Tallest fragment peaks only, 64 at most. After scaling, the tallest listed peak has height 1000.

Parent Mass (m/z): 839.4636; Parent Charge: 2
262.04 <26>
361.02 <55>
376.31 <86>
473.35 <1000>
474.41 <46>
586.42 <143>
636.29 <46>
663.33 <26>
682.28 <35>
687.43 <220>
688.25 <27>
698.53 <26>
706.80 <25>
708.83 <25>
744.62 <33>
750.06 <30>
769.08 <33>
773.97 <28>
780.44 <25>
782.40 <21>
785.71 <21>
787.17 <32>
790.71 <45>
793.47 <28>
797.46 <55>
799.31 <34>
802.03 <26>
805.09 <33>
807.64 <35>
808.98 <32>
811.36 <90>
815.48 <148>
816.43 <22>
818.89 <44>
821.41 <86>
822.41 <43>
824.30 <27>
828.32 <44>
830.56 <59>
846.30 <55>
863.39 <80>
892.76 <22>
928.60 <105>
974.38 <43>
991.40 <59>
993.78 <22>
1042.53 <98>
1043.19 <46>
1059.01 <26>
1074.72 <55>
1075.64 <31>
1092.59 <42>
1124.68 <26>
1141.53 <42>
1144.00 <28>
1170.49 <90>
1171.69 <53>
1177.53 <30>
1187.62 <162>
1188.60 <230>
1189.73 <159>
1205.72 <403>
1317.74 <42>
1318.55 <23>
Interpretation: NM[Oxidation]VQFNLQTLPK[TMT6plex]
How sure: 99%
Other candidates: nothing close
PTMs: oxidation on M2 and a TMT 6/10/11-plex tag on K12
Theoretical neutral mass: 1676.9123 Da
Cleavages seen: 11 of 11
Taxon: Mus musculus
Observed mass: 1676.913 Da
Order not fixed by the main ion series: none
Peaks accounted for: 262.04 [b2], 361.02 [b3], 376.31 [y1], 473.35 [y2], 474.41 [y2 M+1], 586.42 [y3], 636.29 [b5], 687.43 [y4], 688.25 [y4 M+1], 782.40 [y11(2+)], 797.46 [y5-H2O], 815.48 [y5], 816.43 [y5 M+1], 830.56 [parent-H2O(2+)], 846.30 [b7-NH3], 863.39 [b7], 928.60 [y6], 974.38 [b8-NH3], 991.40 [b8], 1042.53 [y7], 1092.59 [b9], 1187.62 [b10-H2O], 1188.60 [b10-NH3], 1189.73 [y8], 1205.72 [b10], 1317.74 [y9], 1318.55 [y9 M+1]

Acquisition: The study's record names Homo sapiens and Mus musculus. The sample: material: sorted blood reticulocytes; method: TMT multiplexed, SPS-MS3 with FAIMS; fraction: BPRP fraction 06. The protease here was trypsin. Note that fragmentation was by CID. Fragments were measured at unit resolution, so match them within 0.5 m/z.